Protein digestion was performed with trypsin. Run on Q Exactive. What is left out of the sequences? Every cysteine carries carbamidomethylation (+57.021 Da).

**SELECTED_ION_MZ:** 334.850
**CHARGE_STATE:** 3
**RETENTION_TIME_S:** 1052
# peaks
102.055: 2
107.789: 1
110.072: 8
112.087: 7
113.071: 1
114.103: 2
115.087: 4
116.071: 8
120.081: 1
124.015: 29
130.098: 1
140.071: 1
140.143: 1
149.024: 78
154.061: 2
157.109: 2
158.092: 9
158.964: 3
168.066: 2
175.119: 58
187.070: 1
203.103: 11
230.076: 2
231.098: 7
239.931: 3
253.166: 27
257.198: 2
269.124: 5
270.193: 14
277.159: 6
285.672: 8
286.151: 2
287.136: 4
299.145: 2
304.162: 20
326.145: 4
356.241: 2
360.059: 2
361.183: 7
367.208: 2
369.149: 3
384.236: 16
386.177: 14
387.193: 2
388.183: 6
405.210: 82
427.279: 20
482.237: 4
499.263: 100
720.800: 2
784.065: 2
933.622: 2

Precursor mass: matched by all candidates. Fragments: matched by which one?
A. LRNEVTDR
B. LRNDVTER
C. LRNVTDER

Pick B, LRNDVTER. Matched b and y ion counts: 3 for A, 6 for B and 4 for C.

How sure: firm, 99%
Fragment assignments: imm. E (102.055); imm. R-NH3 (112.087); y1-H2O (157.109); y1-NH3 (158.092); y1 (175.119); internal-TE-CO (203.103); internal-ND (230.076); internal-TE (231.098); b2-NH3 (253.166); b2 (270.193); y2-H2O (286.151); y2-NH3 (287.136); y2 (304.162); a3 (356.241); b3-NH3 (367.208); b3 (384.236); internal-RND (386.177); y3-NH3 (388.183); y3 (405.210); b4-NH3 (482.237); b4 (499.263)